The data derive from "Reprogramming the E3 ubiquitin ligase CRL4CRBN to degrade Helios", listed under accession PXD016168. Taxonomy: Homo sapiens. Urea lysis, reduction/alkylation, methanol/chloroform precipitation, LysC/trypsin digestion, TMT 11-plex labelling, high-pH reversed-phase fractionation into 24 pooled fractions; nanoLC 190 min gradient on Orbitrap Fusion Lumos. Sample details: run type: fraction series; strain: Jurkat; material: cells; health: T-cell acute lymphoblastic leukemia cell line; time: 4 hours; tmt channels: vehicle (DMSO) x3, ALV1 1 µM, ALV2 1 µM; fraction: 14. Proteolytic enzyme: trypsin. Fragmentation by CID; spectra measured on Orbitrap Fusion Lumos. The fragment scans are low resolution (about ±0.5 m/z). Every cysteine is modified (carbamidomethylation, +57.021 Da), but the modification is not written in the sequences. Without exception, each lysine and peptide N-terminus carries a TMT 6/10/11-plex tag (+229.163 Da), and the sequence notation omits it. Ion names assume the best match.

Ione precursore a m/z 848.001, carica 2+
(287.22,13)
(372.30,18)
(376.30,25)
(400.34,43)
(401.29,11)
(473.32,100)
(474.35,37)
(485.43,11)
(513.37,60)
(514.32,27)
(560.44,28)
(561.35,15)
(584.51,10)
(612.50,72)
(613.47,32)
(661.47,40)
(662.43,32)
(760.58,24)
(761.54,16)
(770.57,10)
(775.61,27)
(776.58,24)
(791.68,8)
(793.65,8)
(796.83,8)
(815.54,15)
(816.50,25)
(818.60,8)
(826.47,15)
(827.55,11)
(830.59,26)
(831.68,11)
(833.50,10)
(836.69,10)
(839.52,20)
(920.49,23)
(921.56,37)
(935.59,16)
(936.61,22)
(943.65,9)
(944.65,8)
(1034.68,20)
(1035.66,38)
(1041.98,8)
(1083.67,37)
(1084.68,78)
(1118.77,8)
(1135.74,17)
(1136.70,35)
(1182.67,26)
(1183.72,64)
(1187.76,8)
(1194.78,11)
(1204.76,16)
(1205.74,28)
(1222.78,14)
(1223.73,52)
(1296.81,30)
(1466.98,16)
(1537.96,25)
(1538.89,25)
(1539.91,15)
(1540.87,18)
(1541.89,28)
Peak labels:
- 376.30: y1 +K
- 473.32: y2 +P
- 560.44: y3 +S
- 661.47: y4 +T
- 760.58: y5 +V
- 920.49: y6 +C
- 1083.67: y7 +Y
- 1182.67: y8 +V
- 287.22: b1 +G
- 400.34: b2 +L
- 513.37: b3 +I
- 612.50: b4 +V
- 775.61: b5 +Y
- 935.59: b6 +C
- 1034.68: b7 +V
- 1135.74: b8 +T
- 1222.78: b9 +S
- 1118.77: b8-NH3
- 1204.76: b9-H2O
- 372.30: a2
- 485.43: a3
- 584.51: a4
- 1194.78: a9
- 401.29: b2 13C
- 474.35: y2 13C
- 514.32: b3 13C
- 613.47: b4 13C
ID: GLIVYCVTSPK [very high, 99%]
Mods: only the fixed ones | Chemical formula: C72[13C]8H133N15[15N]2O20S | Calculated mass: 1693.9843 Da | Bonds covered: 10 of 10 | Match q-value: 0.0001 | From protein: Rap guanine nucleotide exchange factor 6 (RAPGEF6, Q8TEU7) | Position in protein: 1486-1496 | Organism: Homo sapiens | Observed mass: 1693.987 Da